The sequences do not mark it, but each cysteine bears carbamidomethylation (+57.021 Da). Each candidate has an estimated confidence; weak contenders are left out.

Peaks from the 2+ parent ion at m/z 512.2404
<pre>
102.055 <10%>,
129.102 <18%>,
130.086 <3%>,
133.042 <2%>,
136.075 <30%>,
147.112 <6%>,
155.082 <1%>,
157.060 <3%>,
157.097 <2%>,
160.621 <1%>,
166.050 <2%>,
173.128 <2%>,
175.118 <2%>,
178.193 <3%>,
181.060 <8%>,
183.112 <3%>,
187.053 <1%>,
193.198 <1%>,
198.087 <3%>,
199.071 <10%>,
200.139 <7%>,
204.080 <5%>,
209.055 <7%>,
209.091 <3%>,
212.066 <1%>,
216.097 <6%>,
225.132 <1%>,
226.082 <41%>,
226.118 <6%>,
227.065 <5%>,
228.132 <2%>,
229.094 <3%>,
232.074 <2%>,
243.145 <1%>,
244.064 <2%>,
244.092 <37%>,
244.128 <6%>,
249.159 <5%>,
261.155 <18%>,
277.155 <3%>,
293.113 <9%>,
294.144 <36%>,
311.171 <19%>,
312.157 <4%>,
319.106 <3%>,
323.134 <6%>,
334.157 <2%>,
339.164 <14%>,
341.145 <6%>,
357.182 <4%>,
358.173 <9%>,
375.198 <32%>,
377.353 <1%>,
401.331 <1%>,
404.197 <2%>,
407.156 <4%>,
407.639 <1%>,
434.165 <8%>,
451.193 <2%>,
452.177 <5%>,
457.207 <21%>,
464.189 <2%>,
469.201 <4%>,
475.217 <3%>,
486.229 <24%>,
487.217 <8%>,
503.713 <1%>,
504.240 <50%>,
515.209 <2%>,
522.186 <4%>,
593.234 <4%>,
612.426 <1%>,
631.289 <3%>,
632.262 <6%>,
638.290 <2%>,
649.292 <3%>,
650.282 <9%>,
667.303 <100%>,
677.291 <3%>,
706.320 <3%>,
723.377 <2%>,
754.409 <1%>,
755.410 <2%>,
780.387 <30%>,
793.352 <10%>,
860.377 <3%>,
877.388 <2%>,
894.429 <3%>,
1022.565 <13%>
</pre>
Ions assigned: 147.11 is y1 +K | 261.16 is y2 +N | 375.20 is y3 +N | 504.24 is y4 +E | 667.30 is y5 +Y | 334.16 is y5^2 | 780.39 is y6 +I | 894.43 is y7 +N | 244.09 is b2 +EN | 129.10 is y1-H2O | 130.09 is y1-NH3 | 243.15 is y2-H2O | 244.13 is y2-NH3 | 358.17 is y3-NH3 | 486.23 is y4-H2O | 487.22 is y4-NH3 | 650.28 is y5-NH3 | 226.08 is b2-H2O | 227.07 is b2-NH3 | 339.16 is b3-H2O | 102.06 is a1 | 216.10 is a2 | 200.14 is internal-NI-CO | 228.13 is internal-NI | 229.09 is internal-NN | 249.16 is internal-IY-CO | 277.16 is internal-IY | 293.11 is internal-YE | 407.16 is internal-YEN | 136.08 is Y immonium
Top hit: ENIYENNK
Match probability: 99%
Also possible: none close
Monoisotopic mass: 1022.4669 Da
Bond coverage: 7 of 7

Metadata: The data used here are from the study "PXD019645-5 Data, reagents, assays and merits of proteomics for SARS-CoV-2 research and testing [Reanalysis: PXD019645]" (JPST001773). Proteolytic enzyme: trypsin. The spectra were recorded on Orbitrap Fusion Lumos.